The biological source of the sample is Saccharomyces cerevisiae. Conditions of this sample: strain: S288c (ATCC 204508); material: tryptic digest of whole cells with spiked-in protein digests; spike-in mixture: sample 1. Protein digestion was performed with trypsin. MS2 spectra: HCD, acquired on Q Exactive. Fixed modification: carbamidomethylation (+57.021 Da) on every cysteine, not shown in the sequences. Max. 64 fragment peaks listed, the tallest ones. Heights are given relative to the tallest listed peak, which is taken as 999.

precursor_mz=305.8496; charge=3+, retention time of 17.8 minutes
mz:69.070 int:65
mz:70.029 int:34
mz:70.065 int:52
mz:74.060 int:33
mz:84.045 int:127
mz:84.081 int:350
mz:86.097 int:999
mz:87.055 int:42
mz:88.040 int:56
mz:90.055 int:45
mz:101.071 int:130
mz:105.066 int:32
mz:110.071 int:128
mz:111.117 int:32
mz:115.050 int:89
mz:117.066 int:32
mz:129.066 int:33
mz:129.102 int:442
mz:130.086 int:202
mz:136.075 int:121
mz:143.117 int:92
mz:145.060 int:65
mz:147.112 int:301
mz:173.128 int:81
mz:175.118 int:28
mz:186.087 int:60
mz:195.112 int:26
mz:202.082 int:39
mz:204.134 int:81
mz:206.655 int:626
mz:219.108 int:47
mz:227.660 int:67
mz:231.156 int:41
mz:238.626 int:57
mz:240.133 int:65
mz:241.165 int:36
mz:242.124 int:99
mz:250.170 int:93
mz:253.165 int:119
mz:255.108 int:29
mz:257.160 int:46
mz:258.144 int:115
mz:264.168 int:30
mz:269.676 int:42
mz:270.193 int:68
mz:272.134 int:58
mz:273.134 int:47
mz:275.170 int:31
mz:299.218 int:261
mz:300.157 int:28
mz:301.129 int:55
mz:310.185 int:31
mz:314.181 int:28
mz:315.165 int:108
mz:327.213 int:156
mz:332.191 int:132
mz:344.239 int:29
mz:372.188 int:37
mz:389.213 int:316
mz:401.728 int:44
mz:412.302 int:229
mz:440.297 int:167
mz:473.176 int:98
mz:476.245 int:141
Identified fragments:
y1 +K: 147.112
y1²⁺: 74.060
y2 +Q: 275.170
y3 +G: 332.191
y4 +G: 389.213
y4²⁺: 195.112
y5 +S: 476.245
y5²⁺: 238.626
y8²⁺ +RGL: 401.728
b2 +IR: 270.193
b3 +G: 327.213
b4 +L: 440.297
b5²⁺ +S: 264.168
y1-H2O: 129.102
y1-NH3: 130.086
y2-H2O: 257.160
y2-NH3: 258.144
y3-H2O: 314.181
y3-NH3: 315.165
y4-NH3: 372.188
b2-NH3: 253.165
b3-NH3: 310.185
a3: 299.218
a4: 412.302
internal GG-CO: 87.055
internal GG: 115.050
internal SG-CO: 117.066
internal SG: 145.060
internal GQ: 186.087
internal SGG: 202.082
immonium Q-NH3: 84.045
immonium K-NH3: 84.081
immonium L/I: 86.097
immonium Q: 101.071
Candidate: IRGLSGGQK
How sure: 99%
Modifications: none | Calculated mass: 914.5298 Da | Precursor mass error: -3.0 ppm | Explained intensity: 68% | Neutral mass: 914.527 Da